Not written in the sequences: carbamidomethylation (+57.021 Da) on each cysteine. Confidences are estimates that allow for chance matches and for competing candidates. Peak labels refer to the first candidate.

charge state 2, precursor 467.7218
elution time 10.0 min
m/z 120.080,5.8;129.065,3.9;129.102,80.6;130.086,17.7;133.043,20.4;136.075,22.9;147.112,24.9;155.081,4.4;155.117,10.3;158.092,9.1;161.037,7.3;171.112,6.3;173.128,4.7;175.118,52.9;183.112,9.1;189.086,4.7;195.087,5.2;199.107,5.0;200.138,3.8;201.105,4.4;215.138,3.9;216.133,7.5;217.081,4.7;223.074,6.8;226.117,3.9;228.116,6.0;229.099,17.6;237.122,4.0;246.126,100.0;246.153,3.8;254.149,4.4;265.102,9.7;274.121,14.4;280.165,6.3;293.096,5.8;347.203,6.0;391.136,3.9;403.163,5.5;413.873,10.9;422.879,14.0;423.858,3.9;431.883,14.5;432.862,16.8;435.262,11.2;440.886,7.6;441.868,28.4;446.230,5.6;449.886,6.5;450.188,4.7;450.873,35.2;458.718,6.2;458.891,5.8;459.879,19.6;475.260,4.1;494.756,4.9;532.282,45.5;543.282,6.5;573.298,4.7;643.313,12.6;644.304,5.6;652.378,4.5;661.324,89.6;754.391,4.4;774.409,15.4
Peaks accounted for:
175.118	y1 +R
246.153	y2 +A
347.203	y3 +T
475.260	y4 +Q
532.282	y5 +G
661.324	y6 +E
774.409	y7 +L
274.121	b2 +CL
403.163	b3 +E
158.092	y1-17
643.313	y6-18
644.304	y6-17
133.043	a1
246.126	a2
458.718	p-18^2
Best hit: CLEGQTAR, probability 99%
Mods: only the fixed ones | Elemental formula: C36H63N13O14S | Monoisotopic mass: 933.4338 Da | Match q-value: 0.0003 | From protein: Titin (Ttn, A2ASS6) | Location: 1474-1481 | Taxon: Mus musculus | Observed mass: 933.429 Da | Order taken from the database: none

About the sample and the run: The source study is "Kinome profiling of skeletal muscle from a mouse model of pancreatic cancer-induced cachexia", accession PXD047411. Sample source (organism): Mus musculus. Sample details: strain: C57BL/6J; material: quadriceps muscle; extract: multiplexed kinase inhibitor bead enrichment. Digestion of the proteins employed trypsin. Acquisition details: instrument Q Exactive HF, fragmentation HCD.